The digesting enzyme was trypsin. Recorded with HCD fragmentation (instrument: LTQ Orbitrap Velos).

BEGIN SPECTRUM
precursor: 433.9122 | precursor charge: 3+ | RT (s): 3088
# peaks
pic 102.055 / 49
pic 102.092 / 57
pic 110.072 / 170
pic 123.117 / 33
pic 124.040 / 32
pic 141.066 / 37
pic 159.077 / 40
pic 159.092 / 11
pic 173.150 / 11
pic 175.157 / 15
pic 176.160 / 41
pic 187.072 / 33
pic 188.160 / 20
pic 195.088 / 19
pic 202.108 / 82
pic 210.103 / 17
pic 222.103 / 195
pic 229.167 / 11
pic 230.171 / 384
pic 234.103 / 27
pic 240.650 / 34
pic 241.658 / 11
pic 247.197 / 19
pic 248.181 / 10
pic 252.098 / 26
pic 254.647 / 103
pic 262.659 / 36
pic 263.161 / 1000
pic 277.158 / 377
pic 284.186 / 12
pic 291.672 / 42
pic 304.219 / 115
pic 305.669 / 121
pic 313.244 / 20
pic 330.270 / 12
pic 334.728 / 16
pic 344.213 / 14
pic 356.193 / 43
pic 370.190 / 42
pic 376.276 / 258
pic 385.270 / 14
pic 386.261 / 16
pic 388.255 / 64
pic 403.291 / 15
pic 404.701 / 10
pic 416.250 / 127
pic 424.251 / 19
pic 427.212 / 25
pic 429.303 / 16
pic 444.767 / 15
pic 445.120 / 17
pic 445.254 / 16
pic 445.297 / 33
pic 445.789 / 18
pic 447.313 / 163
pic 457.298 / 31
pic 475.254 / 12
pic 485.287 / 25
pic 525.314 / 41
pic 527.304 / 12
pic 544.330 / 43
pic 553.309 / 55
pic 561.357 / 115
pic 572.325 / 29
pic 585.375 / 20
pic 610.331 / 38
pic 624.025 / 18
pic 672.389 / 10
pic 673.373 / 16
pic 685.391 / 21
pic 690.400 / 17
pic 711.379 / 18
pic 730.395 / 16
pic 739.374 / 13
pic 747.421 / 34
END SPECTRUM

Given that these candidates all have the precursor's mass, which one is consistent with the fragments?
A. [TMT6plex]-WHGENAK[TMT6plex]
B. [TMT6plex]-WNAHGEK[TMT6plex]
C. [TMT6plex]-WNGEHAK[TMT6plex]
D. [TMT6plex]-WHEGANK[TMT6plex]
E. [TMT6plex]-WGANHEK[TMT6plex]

A fits best. Match counts for b and y ions: 13 for A, 2 for B, 4 for C, 8 for D and 2 for E.

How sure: near certain
Fragment ions: 102.06 imm. E | 110.07 imm. H | 159.09 imm. W | 230.17 intact tag | 277.16 b2²⁺ | 305.67 b3²⁺ | 370.19 b4²⁺ | 376.28 y1 | 388.26 a1 | 416.25 b1 | 427.21 b5²⁺ | 429.30 y2-H2O | 447.31 y2 | 525.31 a2 | 544.33 y3-NH3 | 553.31 b2 | 561.36 y3 | 610.33 b3 | 672.39 y4-H2O | 673.37 y4-NH3 | 690.40 y4 | 711.38 a4 | 730.40 y5-NH3 | 739.37 b4 | 747.42 y5